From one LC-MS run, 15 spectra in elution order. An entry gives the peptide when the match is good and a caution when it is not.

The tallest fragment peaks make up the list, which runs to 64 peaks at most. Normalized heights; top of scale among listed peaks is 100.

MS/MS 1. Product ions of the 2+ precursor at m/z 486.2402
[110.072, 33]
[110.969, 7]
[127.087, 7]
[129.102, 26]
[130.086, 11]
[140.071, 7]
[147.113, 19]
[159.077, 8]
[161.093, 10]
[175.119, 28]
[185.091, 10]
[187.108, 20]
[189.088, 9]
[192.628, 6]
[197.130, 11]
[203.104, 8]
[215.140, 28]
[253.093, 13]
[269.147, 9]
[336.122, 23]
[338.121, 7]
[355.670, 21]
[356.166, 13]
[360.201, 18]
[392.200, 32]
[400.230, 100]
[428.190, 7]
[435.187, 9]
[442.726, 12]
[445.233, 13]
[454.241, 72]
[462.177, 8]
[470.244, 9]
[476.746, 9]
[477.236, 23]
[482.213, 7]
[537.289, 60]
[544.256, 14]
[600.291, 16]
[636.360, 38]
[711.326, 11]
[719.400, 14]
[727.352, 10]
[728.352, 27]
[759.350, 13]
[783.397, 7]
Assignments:
imm H 110.072
a2 161.093
y1 175.119
b2 189.088
y4(2+) 269.147
b3 336.122
y6-CH4SO(2+) 360.201
y6(2+) 392.200
y3 400.230
b4 435.187
y7(2+) 442.726
p-CH4SO(2+) 454.241
p-H2O(2+) 477.236
y4 537.289
y5 636.360
y6 783.397
Assignment: STM[+15.9949]VHPQR
Probability correct: 90%

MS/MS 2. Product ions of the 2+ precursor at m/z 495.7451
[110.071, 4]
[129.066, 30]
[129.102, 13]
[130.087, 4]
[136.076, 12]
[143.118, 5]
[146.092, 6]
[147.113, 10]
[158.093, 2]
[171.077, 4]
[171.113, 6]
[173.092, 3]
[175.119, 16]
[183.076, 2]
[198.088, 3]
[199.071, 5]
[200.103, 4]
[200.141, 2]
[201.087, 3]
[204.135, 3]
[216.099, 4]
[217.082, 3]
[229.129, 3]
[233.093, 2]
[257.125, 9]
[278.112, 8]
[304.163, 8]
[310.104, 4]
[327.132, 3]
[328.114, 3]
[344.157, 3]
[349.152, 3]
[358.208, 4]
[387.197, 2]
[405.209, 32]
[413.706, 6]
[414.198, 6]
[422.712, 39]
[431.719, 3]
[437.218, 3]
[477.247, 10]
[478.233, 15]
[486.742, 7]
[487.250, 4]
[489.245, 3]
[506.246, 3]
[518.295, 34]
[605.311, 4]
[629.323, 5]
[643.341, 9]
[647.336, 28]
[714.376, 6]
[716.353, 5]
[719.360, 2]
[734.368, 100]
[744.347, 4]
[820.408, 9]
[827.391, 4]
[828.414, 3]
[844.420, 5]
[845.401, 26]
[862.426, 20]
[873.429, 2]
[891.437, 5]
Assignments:
b2 129.066
y1-NH3 158.093
y1 175.119
int(QS-H2O) 198.088
int(SE-H2O) 199.071
int(AQ) 200.103
int(QS) 216.099
int(SE) 217.082
a3 229.129
b3 257.125
y2 304.163
b4-NH3 327.132
b4 344.157
y3-H2O 387.197
y3 405.209
y7-H2O(2+) 422.712
y7(2+) 431.719
p-H2O(2+) 486.742
y4 518.295
y5-H2O 629.323
y5 647.336
y6-H2O 716.353
y6 734.368
y7-H2O 844.420
y7-NH3 845.401
y7 862.426
Assignment: GAQSELTER
Probability correct: 98%
Probable co-eluting peptide: VATNVEETK, charge 2, m/z 495.76; its peaks: y1 147.113, b2 171.113, y4 506.246, y5 605.311, y6 719.360, y7 820.408, y8 891.437

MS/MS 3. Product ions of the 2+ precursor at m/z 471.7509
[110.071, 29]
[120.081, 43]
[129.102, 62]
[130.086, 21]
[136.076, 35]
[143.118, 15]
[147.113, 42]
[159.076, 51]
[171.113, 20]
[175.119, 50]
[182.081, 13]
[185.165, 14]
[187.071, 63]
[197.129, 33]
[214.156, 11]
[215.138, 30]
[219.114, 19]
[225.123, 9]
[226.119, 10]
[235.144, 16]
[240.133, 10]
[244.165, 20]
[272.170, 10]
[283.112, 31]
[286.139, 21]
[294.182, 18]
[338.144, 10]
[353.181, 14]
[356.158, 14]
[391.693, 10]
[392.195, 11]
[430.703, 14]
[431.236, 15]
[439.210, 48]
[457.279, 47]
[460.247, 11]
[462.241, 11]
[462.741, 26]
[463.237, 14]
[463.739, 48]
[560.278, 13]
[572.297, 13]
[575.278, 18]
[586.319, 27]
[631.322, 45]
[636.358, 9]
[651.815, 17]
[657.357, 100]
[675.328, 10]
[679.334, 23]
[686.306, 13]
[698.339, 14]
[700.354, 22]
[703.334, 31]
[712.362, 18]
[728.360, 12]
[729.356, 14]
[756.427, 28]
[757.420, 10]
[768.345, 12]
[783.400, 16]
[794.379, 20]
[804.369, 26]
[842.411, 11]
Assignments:
y1-H2O 129.102
y1-NH3 130.086
y1 147.113
a2 159.076
b2 187.071
int(PAA) 240.133
b3 286.139
y5 457.279
p-H2O(2+) 462.741
p-NH3(2+) 463.237
y6 586.319
y7 657.357
y8 756.427
Assignment: DAVAEPAAAK
Probability correct: 80%

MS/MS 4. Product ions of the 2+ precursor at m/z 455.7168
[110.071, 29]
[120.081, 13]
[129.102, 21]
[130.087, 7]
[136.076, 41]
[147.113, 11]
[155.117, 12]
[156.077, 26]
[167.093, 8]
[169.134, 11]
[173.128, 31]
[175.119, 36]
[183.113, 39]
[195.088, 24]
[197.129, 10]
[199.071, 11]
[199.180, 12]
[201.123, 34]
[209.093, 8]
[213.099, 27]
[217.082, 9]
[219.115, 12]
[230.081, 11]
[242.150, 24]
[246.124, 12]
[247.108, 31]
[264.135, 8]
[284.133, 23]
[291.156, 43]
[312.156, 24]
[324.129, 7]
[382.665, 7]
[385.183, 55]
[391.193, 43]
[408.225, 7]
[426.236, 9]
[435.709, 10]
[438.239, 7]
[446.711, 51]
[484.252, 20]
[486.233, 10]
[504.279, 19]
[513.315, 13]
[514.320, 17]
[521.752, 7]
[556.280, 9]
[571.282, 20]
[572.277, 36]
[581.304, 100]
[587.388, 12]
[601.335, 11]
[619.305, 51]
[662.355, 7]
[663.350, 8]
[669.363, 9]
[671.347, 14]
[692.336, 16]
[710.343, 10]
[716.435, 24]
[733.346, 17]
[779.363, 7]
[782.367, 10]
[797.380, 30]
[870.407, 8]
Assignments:
imm Y 136.076
y1 175.119
a2 264.135
y3 391.193
p-H2O(2+) 446.711
y4 504.279
y5 619.305
y6 782.367
Assignment: QYDITDR
Probability correct: 85%

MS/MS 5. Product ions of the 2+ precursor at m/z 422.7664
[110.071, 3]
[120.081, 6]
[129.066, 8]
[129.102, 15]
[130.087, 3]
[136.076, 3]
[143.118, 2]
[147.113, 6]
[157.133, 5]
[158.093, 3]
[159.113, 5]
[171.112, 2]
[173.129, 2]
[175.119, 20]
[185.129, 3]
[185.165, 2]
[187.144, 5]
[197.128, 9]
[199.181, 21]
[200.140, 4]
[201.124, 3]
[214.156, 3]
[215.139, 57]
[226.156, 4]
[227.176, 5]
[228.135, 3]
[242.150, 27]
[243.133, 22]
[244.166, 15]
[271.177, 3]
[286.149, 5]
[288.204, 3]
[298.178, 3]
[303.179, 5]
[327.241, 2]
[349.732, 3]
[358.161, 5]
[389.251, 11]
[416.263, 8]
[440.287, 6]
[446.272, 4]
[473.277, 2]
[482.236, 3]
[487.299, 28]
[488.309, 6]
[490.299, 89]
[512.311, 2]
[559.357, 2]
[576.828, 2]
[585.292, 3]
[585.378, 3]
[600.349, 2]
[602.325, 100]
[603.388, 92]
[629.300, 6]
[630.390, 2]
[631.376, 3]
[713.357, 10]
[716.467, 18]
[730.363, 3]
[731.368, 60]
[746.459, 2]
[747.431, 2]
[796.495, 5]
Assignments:
b2 129.066
y1-NH3 158.093
y1 175.119
a3 214.156
b3 242.150
y2-NH3 271.177
y2 288.204
y6-H2O(2+) 349.732
y3 389.251
y4-NH3 473.277
y4 490.299
y5-H2O 585.378
y5 603.388
y6 716.467
Assignment: GAIITTIR
Probability correct: 95%
Probable co-eluting peptide: LEDALQR, charge 2, m/z 422.73; its peaks: b2 243.133, y2 303.179, b3 358.161, y3 416.263, y4 487.299, y5 602.325, y6 731.368

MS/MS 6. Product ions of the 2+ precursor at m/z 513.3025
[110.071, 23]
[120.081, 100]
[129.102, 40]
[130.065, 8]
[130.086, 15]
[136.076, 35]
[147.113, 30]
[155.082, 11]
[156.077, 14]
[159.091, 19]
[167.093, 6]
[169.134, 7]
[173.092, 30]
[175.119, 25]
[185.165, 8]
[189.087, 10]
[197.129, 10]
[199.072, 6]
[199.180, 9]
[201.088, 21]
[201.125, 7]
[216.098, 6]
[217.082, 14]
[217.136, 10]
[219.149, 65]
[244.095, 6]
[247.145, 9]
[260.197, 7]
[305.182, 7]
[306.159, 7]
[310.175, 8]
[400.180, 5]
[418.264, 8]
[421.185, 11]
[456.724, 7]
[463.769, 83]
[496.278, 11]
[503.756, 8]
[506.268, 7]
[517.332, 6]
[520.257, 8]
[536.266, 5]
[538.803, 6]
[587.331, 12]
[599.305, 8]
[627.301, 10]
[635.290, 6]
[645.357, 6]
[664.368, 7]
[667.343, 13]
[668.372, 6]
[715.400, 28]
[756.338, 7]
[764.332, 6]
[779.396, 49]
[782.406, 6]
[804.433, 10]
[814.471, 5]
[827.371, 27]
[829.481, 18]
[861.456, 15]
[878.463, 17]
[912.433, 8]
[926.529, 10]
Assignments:
y1-H2O 129.102
y1-NH3 130.086
y1 147.113
a2 169.134
b2 197.129
y2 260.197
y9(2+) 463.769
b7 667.343
y8 829.481
y9 926.529
Assignment: VPGDQGLVLK
Probability correct: 80%
Probable co-eluting peptide: FVDM[+15.9949]VLSAK, charge 2, m/z 513.27; its peaks: b2 247.145, y3 305.182, y4 418.264, y5 517.332, y6 664.368, y7 779.396, y8 878.463

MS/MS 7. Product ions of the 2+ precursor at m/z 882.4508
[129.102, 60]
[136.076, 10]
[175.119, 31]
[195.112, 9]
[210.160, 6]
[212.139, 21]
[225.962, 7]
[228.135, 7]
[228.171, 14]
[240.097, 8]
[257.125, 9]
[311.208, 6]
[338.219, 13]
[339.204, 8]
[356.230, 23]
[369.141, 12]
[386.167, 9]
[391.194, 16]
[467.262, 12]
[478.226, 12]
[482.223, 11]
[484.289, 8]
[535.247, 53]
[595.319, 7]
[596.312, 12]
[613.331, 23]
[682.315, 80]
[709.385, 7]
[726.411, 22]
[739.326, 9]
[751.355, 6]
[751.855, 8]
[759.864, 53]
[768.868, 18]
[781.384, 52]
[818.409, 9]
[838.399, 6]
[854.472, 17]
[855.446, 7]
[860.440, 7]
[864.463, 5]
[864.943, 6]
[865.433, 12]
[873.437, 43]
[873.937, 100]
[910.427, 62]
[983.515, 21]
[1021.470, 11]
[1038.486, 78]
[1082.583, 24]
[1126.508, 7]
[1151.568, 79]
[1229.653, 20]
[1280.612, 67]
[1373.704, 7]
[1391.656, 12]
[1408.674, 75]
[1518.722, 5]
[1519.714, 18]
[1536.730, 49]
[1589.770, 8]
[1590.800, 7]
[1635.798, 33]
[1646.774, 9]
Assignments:
y1 175.119
b2-H2O 210.160
int(VQ) 228.135
b2 228.171
int(QQ) 257.125
b3-H2O 338.219
b3-NH3 339.204
b3 356.230
int(QQE) 386.167
y3 391.194
b4-NH3 467.262
y4 478.226
b4 484.289
y5 535.247
b5-H2O 595.319
b5 613.331
y6 682.315
b6-NH3 709.385
b6 726.411
y13-H2O(2+) 759.864
y13(2+) 768.868
y7 781.384
y14(2+) 818.409
b7 854.472
p-H2O(2+) 873.437
p-NH3(2+) 873.937
y8 910.427
b8 983.515
y9 1038.486
b9 1082.583
y10 1151.568
b10 1229.653
y11 1280.612
b12 1373.704
y12-NH3 1391.656
y12 1408.674
y13-H2O 1518.722
y13-NH3 1519.714
y13 1536.730
b14 1589.770
y14 1635.798
Assignment: KVQQELQEVFGSSER
Probability correct: 90%

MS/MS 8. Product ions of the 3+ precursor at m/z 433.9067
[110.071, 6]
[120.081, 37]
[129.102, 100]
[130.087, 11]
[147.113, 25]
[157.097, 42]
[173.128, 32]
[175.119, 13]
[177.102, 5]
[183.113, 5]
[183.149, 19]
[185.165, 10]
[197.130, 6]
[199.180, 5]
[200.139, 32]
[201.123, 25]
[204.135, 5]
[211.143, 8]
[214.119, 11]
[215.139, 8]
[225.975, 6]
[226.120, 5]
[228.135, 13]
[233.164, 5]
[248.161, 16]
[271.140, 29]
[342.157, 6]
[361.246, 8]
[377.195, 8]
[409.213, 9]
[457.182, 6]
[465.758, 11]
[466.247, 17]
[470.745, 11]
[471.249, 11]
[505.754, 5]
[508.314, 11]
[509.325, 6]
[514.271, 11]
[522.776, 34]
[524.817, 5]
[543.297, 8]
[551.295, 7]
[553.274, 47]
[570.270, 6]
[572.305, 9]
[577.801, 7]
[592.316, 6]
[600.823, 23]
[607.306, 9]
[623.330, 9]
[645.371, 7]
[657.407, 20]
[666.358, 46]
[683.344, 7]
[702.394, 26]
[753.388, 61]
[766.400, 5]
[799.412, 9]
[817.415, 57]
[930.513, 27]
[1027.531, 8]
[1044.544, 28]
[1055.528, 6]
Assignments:
imm H 110.071
imm F 120.081
a2 129.102
y1-NH3 130.087
y1 147.113
b2 157.097
int(LT-H2O) 197.130
int(NL-CO) 200.139
int(VN) 214.119
int(LT) 215.139
int(NL) 228.135
y2 248.161
int(GVN) 271.140
int(GHF) 342.157
y3 361.246
y7(2+) 409.213
int(DGHF) 457.182
y8(2+) 465.758
y4 508.314
y9-NH3(2+) 514.271
y9(2+) 522.776
y10(2+) 572.305
y11-NH3(2+) 592.316
y11(2+) 600.823
y5 645.371
y6 702.394
y7-H2O 799.412
y7 817.415
y8 930.513
y9-NH3 1027.531
y9 1044.544
Assignment: VGVNLDGHFLTK
Probability correct: 90%

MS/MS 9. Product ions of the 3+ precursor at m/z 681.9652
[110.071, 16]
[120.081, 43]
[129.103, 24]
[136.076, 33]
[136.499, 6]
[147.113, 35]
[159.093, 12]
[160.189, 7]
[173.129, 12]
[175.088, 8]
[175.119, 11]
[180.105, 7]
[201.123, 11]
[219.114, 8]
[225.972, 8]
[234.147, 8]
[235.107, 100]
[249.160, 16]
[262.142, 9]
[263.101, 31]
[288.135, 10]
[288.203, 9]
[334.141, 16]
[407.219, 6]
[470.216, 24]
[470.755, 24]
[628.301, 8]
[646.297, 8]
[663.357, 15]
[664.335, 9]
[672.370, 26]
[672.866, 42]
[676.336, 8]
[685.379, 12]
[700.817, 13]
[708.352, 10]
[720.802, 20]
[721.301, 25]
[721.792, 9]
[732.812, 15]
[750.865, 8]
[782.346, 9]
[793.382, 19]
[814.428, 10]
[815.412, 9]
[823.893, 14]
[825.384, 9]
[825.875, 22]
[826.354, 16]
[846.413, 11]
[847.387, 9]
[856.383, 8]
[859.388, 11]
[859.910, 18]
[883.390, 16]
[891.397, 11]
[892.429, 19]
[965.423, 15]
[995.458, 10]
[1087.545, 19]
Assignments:
imm H 110.071
imm F 120.081
y1-H2O 129.103
y1 147.113
a2 235.107
b2 263.101
b3 334.141
y6 664.335
y13-CH4SO(2+) 700.817
y13(2+) 732.812
y14(2+) 782.346
y7 793.382
y16(2+) 891.397
Assignment: DFAFVHM[+15.9949]ANSDEAM[+15.9949]DAIK
Probability correct: 90%

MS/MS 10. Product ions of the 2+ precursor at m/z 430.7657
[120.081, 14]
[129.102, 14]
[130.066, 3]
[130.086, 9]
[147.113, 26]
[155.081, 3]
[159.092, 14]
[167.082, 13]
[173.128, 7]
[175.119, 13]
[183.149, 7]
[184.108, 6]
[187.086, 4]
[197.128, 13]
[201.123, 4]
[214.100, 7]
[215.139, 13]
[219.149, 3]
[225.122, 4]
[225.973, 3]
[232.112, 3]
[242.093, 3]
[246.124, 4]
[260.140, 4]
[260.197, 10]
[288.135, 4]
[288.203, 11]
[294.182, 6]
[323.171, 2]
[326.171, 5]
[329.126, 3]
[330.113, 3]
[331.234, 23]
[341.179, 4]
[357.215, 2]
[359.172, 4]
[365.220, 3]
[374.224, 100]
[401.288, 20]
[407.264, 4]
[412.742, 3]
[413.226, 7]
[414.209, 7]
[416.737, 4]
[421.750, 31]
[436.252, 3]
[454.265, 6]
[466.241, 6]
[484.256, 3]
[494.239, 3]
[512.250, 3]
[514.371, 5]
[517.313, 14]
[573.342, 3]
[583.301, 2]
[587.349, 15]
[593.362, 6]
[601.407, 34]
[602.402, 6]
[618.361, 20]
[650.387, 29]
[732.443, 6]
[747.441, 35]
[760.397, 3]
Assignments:
imm F 120.081
y1-H2O 129.102
y1-NH3 130.086
y1 147.113
a2 183.149
y2 294.182
int(PGSV) 341.179
int(GSVL) 357.215
y7-H2O(2+) 365.220
y7(2+) 374.224
y3 407.264
b5-H2O 436.252
b5 454.265
y5 593.362
y6 650.387
y7 747.441
Assignment: LPGSVLFK
Probability correct: 95%

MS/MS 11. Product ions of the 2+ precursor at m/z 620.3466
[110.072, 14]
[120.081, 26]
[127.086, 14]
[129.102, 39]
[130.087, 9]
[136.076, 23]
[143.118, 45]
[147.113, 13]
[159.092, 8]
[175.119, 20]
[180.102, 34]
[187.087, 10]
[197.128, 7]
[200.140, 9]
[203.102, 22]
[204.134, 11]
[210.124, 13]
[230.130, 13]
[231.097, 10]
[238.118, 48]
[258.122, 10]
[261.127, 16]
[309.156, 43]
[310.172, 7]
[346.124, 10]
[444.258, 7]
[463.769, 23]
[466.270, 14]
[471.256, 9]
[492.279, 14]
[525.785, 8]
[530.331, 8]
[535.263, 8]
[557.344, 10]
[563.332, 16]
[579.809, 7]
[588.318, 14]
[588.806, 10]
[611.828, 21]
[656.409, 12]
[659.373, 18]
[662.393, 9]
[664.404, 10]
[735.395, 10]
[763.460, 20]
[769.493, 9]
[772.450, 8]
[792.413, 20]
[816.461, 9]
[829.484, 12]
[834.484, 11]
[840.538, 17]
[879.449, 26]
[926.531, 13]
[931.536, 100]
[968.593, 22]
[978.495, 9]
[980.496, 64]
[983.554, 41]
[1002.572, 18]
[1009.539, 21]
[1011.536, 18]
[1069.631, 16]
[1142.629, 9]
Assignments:
imm H 110.072
y1-H2O 129.102
y1-NH3 130.087
y1 147.113
y2 204.134
p-NH3(2+) 611.828
y6 659.373
Assignment: KVHESIERGGK
Probability correct: 35%

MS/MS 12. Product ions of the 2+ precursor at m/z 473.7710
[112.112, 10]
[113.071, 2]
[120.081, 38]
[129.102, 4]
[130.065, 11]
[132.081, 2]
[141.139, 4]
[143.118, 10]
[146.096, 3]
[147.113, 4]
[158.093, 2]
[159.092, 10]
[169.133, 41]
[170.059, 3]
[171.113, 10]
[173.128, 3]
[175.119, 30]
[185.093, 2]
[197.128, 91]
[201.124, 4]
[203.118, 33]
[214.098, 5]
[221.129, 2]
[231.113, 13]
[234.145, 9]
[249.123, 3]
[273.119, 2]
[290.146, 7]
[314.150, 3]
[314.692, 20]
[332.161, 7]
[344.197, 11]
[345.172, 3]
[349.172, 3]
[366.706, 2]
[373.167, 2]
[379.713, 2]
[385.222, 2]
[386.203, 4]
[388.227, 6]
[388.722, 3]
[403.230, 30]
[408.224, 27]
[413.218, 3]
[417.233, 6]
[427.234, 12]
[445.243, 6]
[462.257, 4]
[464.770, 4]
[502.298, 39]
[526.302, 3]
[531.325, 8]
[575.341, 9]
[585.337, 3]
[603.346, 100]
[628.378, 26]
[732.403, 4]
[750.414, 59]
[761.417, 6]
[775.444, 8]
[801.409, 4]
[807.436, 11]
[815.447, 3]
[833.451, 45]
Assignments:
y1-NH3 158.093
y1 175.119
y3-H2O 385.222
y3-NH3 386.203
y3 403.230
b5-H2O 427.234
b5 445.243
p-H2O(2+) 464.770
y4 502.298
b6-H2O 526.302
y7 761.417
Assignment: GKTTGVDIR
Probability correct: 35%
Could also be: GKTGTVDIR 15%; GKTTGVIDR 10%
Two adjacent residues could be the other way round.

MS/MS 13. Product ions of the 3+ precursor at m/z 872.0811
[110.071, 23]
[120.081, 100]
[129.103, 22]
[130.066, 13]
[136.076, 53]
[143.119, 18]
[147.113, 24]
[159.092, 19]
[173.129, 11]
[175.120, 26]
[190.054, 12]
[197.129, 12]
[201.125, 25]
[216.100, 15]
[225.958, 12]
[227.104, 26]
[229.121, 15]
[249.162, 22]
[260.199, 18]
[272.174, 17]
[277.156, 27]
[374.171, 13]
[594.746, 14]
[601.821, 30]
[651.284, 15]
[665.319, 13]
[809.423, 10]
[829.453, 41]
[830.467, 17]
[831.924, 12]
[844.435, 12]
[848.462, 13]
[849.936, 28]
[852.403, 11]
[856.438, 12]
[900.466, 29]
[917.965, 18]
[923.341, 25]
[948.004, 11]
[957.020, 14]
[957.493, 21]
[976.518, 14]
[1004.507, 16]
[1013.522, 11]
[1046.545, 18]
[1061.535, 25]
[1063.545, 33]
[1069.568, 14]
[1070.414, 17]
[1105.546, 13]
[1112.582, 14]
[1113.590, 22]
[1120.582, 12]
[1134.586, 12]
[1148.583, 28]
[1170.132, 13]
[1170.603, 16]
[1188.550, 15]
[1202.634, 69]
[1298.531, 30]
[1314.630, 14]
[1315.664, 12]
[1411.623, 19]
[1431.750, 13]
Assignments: none
Assignment: no confident match

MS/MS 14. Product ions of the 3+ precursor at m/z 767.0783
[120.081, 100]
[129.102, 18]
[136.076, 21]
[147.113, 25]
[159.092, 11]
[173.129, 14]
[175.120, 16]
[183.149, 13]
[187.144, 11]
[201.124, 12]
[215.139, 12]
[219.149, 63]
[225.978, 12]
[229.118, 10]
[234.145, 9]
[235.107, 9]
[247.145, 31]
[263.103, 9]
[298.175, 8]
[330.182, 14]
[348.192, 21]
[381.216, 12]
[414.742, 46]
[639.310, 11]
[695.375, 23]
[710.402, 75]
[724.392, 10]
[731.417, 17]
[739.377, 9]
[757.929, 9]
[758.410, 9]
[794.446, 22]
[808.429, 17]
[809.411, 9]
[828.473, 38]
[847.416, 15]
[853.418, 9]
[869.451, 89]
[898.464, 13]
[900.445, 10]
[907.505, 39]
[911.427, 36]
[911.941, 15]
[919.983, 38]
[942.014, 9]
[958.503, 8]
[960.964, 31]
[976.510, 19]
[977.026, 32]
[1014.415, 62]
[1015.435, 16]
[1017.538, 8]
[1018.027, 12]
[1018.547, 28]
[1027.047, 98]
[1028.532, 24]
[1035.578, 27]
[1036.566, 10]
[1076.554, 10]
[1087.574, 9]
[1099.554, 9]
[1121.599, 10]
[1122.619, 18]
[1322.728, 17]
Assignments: none
Assignment: none found

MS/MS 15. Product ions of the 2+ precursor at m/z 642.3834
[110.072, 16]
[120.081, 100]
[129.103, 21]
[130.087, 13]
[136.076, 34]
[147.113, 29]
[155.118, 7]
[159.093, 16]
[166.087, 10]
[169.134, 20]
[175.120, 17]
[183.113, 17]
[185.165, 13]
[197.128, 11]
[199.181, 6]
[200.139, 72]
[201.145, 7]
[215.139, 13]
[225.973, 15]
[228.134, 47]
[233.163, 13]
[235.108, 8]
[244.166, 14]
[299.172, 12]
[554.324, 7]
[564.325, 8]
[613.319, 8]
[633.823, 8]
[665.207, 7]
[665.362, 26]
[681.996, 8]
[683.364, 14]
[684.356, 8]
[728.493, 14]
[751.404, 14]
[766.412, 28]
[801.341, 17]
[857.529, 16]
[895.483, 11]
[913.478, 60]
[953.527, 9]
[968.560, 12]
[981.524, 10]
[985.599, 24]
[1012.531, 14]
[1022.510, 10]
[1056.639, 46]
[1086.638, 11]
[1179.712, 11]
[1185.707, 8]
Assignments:
y1-H2O 129.103
y1-NH3 130.087
y1 147.113
a2 200.139
a2 iso1 201.145
b2 228.134
b3 299.172
y6 728.493
y7 857.529
y8-NH3 968.560
y8 985.599
y9 1056.639
Assignment: NLAQELIELLK
Probability correct: 90%

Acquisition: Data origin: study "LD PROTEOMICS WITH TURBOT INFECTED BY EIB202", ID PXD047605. Taxon: Scophthalmus maximus. Conditions of this sample: material: liver lipid droplets; time: 48 hours post-injection; treatment: PBS injection (control). Enzyme: trypsin. Fragmentation was carried out by HCD, with Q Exactive HF as the instrument.